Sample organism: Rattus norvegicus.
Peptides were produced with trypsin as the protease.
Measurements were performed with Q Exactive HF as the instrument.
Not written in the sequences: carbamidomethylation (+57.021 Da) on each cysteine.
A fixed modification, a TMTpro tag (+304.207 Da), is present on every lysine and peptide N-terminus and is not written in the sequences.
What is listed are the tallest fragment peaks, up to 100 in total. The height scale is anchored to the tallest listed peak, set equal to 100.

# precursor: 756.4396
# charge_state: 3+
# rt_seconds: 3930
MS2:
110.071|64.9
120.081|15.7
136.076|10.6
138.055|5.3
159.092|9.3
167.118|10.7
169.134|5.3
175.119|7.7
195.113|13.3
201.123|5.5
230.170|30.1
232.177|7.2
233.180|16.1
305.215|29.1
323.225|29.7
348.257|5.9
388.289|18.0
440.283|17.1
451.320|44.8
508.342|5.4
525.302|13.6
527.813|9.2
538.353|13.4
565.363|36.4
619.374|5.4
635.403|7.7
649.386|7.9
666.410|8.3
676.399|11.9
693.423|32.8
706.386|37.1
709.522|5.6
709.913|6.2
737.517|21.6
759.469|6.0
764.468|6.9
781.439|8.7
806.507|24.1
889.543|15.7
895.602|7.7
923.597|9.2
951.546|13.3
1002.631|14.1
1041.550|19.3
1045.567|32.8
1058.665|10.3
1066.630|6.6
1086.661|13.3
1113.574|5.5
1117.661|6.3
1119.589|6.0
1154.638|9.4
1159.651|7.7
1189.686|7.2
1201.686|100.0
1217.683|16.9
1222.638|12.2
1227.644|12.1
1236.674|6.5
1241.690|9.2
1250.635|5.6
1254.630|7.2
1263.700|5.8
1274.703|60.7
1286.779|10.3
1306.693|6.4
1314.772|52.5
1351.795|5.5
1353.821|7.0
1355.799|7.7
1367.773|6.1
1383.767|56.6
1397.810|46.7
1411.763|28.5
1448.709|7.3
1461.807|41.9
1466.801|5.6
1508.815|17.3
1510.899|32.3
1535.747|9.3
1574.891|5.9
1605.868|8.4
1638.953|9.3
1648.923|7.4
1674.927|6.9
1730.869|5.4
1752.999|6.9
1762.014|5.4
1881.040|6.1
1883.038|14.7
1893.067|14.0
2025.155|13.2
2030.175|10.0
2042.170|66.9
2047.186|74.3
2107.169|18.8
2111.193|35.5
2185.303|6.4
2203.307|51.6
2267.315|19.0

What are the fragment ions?
immonium Y: 136.076
immonium W: 159.092
intact tag: 305.215
y1+: 451.320
y6-NH3++: 525.302
y2+: 565.363
y3-NH3+: 676.399
y3+: 693.423
a1+: 709.522
b1+: 737.517
y4+: 806.507
y5-CH4SO+: 889.543
a2+: 895.602
b2+: 923.597
y6-CH4SO+: 1002.631
a3+: 1058.665
y6+: 1066.630
b3+: 1086.661
y7-CH4SO+: 1117.661
b4+: 1201.686
a5+: 1286.779
b5+: 1314.772
b6-CH4SO+: 1397.810
b6+: 1461.807
y9-CH4SO+: 1466.801
b7-CH4SO+: 1510.899
b7+: 1574.891
b8-CH4SO+: 1638.953
b9-CH4SO+: 1752.999
parent+: 2267.315

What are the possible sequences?
KWYDLM[+15.9949]IQNK
Estimated confidence: confident, 99%